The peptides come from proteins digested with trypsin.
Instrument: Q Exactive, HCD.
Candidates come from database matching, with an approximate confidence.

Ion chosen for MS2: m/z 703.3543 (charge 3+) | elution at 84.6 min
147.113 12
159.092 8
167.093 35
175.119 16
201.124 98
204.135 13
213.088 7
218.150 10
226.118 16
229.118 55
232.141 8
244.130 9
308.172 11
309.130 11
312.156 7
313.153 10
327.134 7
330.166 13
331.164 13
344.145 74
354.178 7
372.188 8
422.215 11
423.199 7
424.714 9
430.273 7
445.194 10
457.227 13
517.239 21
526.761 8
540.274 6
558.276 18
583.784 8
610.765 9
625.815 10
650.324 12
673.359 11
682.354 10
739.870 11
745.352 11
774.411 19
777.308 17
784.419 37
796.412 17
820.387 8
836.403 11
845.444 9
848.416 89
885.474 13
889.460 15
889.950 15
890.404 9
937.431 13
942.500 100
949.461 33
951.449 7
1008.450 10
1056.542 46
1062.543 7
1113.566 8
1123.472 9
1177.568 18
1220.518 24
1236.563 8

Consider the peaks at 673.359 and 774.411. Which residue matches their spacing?
The spacing comes out at 101.052. That corresponds to threonine (T), residue mass 101.048.

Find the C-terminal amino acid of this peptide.
R, that is, arginine.

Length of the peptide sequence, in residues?
The peptide is 18 residues long.

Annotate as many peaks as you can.
y9 942.500; y10 1056.542; b4 517.239; y7 774.411; y14++ 796.412; y1 175.119; y15++ 889.460; b3 331.164; int(IH(cam)N) 422.215; b6 745.352; y6 673.359; y13++ 739.870; y12++ 682.354; b3-H2O 313.153; y11++ 625.815; y8 845.444; b9++ 583.784; y2 232.141; b8++ 526.761; immonium W 159.092; y4 430.273; int(DIH(cam)) 423.199

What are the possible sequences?
SDKWIDIH(cam)NPATNEVVGR
P(correct): 90%